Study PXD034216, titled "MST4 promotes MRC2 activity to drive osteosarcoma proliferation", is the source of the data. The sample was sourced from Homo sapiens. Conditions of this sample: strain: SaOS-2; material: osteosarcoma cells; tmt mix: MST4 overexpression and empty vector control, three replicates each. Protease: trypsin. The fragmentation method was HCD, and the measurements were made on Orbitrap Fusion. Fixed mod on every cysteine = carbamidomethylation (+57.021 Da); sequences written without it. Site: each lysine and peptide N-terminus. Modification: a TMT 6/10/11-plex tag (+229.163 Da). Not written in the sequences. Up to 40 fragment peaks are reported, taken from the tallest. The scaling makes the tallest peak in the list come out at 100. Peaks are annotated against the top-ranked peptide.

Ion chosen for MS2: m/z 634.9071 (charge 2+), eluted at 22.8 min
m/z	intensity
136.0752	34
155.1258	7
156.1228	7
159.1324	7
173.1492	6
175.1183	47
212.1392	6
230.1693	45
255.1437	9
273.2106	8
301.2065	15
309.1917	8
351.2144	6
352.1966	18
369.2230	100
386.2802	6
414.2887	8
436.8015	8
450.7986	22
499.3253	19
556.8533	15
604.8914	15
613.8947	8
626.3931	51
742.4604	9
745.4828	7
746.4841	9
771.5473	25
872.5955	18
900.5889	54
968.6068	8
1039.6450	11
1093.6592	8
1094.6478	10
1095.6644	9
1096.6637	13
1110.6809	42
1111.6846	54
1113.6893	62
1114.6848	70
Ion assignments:
- 175.1183: y1
- 230.1693: tag ion
- 255.1437: y2-NH3
- 273.2106: a1
- 301.2065: b1
- 351.2144: y3-H2O
- 352.1966: y3-NH3
- 369.2230: y3
- 414.2887: b2
- 450.7986: b4++
- 499.3253: b5++
- 626.3931: precursor-NH3++
- 771.5473: b3
- 872.5955: a4
- 900.5889: b4
- 968.6068: y6
Best hit: ALKEPPR 99%
Bonds covered: 6 of 6
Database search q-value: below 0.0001
Protein: Large ribosomal subunit protein uL11 (RPL12, P30050)
Species: Homo sapiens
Neutral mass: 1267.800 Da
Order not shown by the fragments: none